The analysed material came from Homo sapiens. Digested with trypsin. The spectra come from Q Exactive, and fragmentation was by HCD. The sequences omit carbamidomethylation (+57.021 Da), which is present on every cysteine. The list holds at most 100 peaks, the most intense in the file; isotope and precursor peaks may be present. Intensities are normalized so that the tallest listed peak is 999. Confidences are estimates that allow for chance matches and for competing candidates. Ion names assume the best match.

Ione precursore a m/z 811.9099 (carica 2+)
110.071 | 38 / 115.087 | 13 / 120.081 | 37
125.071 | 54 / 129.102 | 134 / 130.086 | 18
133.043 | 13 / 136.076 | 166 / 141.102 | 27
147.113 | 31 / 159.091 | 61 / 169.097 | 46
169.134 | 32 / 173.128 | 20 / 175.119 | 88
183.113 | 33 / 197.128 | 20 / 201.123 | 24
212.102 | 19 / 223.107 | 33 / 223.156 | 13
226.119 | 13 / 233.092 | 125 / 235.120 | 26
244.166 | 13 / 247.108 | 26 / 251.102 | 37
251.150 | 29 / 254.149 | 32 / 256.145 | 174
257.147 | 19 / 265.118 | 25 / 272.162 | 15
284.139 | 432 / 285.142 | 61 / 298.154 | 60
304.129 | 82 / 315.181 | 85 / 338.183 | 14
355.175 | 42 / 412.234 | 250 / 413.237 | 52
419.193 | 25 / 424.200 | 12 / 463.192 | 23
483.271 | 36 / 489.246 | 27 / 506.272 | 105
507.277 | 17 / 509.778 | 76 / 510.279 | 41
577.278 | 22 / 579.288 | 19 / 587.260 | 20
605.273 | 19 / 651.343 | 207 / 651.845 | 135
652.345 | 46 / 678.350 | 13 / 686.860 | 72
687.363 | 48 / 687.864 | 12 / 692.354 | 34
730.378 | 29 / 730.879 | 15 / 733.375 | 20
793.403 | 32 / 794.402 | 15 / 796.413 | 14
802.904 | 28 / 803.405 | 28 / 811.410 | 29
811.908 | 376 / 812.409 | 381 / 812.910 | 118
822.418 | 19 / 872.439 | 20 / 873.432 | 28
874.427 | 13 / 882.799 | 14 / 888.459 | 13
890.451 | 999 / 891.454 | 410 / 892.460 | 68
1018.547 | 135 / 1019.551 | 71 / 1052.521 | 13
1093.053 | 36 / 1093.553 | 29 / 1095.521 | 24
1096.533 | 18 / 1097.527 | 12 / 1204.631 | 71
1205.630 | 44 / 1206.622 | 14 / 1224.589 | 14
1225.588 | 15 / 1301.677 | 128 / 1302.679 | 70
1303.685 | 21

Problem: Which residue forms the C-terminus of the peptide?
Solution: R, arginine.

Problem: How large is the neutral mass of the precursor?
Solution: 1621.805 Da = 2 × (m/z − 1.00728).

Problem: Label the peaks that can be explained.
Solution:
y1 +R: 175.12
y2 +Y: 338.18
y4 +PA: 506.27
y5 +W: 692.35
y6 +T: 793.40
y7 +P: 890.45
y8 +K: 1018.55
y8++: 509.78
y9 +W: 1204.63
y10 +P: 1301.68
y10++: 651.34
y11++ +A: 686.86
y12++ +S: 730.38
b2 +YS: 251.10
b4 +AP: 419.19
b5 +W: 605.27
b6 +K: 733.38
y4-NH3: 489.25
y7-H2O: 872.44
y7-NH3: 873.43
y11-NH3++: 678.35
b2-H2O: 233.09
b3-H2O: 304.13
b5-H2O: 587.26
a2: 223.11
a5: 577.28
parent-H2O++: 802.90
parent++: 811.91
internal AP-CO: 141.10
internal AP: 169.10
internal PW-CO: 256.15
internal PW: 284.14
internal WK: 315.18
internal APW: 355.18
internal PWK: 412.23
internal APWK: 483.27
internal PWKPTW: 796.41
immonium Y: 136.08
immonium W: 159.09
internal PW-CO isotope: 257.15
internal PW isotope: 285.14
internal PWK isotope: 413.24
y4 isotope: 507.28
y8++ isotope: 510.28
y10++ isotope: 651.85
y10++ 2nd isotope: 652.35
y11++ isotope: 687.36
y11++ 2nd isotope: 687.86
y12++ isotope: 730.88
y6 isotope: 794.40
parent-H2O++ isotope: 803.41
parent++ isotope: 812.41
parent++ 2nd isotope: 812.91
y7-NH3 isotope: 874.43
y7 isotope: 891.45
y7 2nd isotope: 892.46
y8 isotope: 1019.55
y9 isotope: 1205.63
y10 isotope: 1302.68
y10 2nd isotope: 1303.69

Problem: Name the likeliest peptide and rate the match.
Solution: YSAPWKPTWPAYR (99%)

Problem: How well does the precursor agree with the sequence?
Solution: Compared with the calculated m/z (811.9094), the error amounts to +0.7 ppm.

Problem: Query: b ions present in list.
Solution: b2, b4, b5 and b6.

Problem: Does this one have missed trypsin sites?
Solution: No.